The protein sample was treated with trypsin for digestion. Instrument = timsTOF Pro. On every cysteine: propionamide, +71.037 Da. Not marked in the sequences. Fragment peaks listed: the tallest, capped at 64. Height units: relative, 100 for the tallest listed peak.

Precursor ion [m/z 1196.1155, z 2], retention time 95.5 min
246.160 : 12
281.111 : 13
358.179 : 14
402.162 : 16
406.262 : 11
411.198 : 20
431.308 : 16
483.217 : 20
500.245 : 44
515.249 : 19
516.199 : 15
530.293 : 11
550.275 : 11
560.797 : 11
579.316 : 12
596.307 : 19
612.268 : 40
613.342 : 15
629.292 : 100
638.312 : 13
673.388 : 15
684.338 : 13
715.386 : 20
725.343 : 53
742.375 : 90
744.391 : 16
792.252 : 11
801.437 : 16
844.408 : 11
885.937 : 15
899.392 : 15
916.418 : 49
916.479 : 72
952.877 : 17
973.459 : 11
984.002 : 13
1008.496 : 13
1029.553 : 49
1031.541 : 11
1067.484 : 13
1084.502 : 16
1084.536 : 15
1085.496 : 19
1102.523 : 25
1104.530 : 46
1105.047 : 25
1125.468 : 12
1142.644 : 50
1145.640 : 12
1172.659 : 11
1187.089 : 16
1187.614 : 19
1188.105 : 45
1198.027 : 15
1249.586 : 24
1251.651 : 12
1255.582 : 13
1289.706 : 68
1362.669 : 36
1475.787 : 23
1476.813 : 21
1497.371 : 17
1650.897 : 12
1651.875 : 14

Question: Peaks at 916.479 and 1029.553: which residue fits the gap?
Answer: Here the gap is 113.074, a match for leucine or isoleucine (L/I) with its residue mass of 113.084.

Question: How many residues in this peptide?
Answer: Length: 21 residues.

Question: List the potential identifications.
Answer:
- NLSNAEICSVFLLDQNELVAK, probability 0.99

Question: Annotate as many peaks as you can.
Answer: y6 (673.388), y7 (801.437), y8 (916.479), y9 (1029.553), y10 (1142.644), y11 (1289.706), y13 (1475.787), b5 (500.245), b6 (629.292), b7 (742.375), b8 (916.418), b10 (1102.523), b11 (1249.586), b12 (1362.669), b4-H2O (411.198), b5-NH3 (483.217), b6-NH3 (612.268), b7-NH3 (725.343), b8-NH3 (899.392), b10-H2O (1084.502), b10-NH3 (1085.496), parent-H2O++ (1187.089), parent-NH3++ (1187.614), int. SNAE (402.162)

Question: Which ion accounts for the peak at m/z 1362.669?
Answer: That's b12 at m/z 1362.669, in other words the first 12 residues (NLSNAEICSVFL), charge 1+.